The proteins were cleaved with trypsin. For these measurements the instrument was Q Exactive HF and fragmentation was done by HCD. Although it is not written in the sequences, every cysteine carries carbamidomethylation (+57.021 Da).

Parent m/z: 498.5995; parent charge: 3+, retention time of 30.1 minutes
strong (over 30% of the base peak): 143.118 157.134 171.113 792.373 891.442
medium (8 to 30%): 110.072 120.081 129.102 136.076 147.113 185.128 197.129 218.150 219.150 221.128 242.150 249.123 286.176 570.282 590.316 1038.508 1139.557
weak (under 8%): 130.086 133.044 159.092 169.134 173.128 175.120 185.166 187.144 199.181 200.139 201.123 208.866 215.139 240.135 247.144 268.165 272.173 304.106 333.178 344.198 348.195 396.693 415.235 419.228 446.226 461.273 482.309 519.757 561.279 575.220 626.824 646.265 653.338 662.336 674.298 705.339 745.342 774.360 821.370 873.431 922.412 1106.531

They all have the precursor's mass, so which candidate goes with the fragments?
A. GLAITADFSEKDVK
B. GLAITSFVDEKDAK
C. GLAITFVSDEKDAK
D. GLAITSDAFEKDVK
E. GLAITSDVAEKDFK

C = GLAITFVSDEKDAK. Match counts for b and y ions: 9 for A, 14 for B, 18 for C, 9 for D and 9 for E.

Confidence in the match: near certain
Peak labels: 147.113 [y1] | 218.150 [y2] | 333.178 [y3] | 461.273 [y4] | 590.316 [y5] | 705.339 [y6] | 792.373 [y7] | 396.693 [y7++] | 891.442 [y8] | 446.226 [y8++] | 1038.508 [y9] | 519.757 [y9++] | 1139.557 [y10] | 570.282 [y10++] | 626.824 [y11++] | 662.336 [y12++] | 171.113 [b2] | 242.150 [b3] | 129.102 [y1-H2O] | 130.086 [y1-NH3] | 200.139 [y2-H2O] | 201.123 [y2-NH3] | 774.360 [y7-H2O] | 873.431 [y8-H2O] | 561.279 [y10-H2O++] | 653.338 [y12-H2O++] | 143.118 [a2] | 157.134 [internal LA-CO] | 185.128 [internal LA] | 187.144 [internal IT-CO] | 197.129 [internal IT-H2O] | 215.139 [internal IT] | 219.150 [internal FV-CO] | 221.128 [internal TF-CO] | 247.144 [internal FV] | 249.123 [internal TF] | 268.165 [internal AIT-H2O] | 286.176 [internal AIT] | 348.195 [internal TFV] | 120.081 [Imm-F]